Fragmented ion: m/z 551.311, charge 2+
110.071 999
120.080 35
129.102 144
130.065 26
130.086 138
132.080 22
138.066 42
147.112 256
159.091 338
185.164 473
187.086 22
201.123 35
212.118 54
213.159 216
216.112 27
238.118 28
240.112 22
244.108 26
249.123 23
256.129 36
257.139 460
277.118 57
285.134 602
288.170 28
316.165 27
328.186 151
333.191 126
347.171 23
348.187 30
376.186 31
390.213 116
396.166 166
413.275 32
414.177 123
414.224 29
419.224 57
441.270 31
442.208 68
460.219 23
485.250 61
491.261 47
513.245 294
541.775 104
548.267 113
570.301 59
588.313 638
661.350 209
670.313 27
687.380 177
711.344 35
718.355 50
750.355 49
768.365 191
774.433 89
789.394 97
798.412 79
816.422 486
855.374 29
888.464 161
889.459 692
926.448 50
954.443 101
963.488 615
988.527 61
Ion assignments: 129.102 = y1-18, 130.086 = y1-17, 147.112 = y1, 185.164 = a2, 213.159 = b2, 328.186 = b3, 348.187 = y3, 413.275 = a4, 419.224 = y4, 441.270 = b4, 548.267 = y5, 661.350 = y6, 774.433 = y7, 889.459 = y8, 988.527 = y9
Proposed sequence: LVDILEANSK
How sure: very high
Next best: none
Modified residues: none
Formula: C48H84N12O17
Theoretical neutral mass: 1100.6077 Da
Explained intensity: 28%
Bonds covered: 8 of 9
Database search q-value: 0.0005
Observed mass: 1100.607 Da

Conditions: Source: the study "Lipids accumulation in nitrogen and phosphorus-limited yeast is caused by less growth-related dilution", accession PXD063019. The study covers Yarrowia lipolytica and Rhodotorula toruloides. Experimental condition: strain: IFO0880; material: cells; method: label-free data-dependent acquisition, Orbitrap Fusion Lumos. The digest was prepared with trypsin. Fragmentation used: HCD.